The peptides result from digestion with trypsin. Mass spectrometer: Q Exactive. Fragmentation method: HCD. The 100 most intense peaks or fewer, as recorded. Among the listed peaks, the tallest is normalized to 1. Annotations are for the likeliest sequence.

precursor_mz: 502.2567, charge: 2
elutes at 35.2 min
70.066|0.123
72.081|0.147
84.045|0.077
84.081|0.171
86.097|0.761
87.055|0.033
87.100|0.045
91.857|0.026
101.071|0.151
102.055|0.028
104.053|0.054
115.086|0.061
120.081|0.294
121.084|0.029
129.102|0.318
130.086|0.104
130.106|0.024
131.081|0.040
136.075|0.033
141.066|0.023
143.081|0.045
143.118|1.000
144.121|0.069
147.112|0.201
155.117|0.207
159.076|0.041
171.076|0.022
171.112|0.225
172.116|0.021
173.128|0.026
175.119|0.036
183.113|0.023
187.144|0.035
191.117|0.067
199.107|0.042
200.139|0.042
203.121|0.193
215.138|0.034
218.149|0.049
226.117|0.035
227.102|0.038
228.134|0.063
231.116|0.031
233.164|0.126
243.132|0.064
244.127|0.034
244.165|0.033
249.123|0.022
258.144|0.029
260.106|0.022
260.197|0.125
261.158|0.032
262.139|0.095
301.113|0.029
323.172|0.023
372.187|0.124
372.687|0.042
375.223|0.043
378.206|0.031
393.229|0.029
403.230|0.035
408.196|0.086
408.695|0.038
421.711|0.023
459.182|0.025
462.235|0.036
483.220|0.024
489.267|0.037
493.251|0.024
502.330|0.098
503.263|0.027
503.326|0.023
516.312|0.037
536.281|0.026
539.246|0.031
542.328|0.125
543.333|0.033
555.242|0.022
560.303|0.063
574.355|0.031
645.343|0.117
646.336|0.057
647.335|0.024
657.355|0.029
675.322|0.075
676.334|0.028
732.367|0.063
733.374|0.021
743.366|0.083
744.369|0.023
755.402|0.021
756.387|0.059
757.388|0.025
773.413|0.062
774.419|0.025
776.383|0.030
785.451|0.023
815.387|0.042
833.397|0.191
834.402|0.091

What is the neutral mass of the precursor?
First m/z − 1.00728, then × 2: 1002.499 Da.

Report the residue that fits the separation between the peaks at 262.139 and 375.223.
Difference 113.084, in line with leucine or isoleucine (L/I) (residue mass 113.084).

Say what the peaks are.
[(84.081, "K-NH3 immonium"), (86.097, "L/I immonium"), (87.055, "N immonium"), (87.100, "L/I immonium+i"), (129.102, "y1-H2O"), (130.086, "y1-NH3"), (130.106, "y1-H2O+i"), (131.081, "int. GT-CO"), (141.066, "int. GT-H2O"), (143.118, "a2"), (144.121, "a2+i"), (147.112, "y1"), (159.076, "int. GT"), (171.112, "b2"), (172.116, "b2+i"), (200.139, "a3"), (228.134, "b3"), (244.127, "y2-H2O"), (262.139, "y2"), (301.113, "int. DAN"), (375.223, "y3"), (408.196, "y8-H2O²⁺"), (408.695, "y8-H2O²⁺+i"), (489.267, "y4"), (493.251, "precursor-H2O²⁺"), (560.303, "y5"), (675.322, "y6"), (776.383, "y7"), (815.387, "y8-H2O"), (833.397, "y8"), (834.402, "y8+i")]

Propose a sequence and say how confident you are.
GLGTDANIDK
Conf.: very strong, 99%

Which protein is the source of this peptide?
ATPase family gene 2 protein (AFG2, P32794), residues 472 to 481.

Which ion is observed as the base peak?
The ion observed at m/z 143.118 is a2. It represents the first 2 residues (GL), charge 1+, minus CO.

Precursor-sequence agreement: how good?
Theory gives m/z 502.2564; the error is then +0.7 ppm.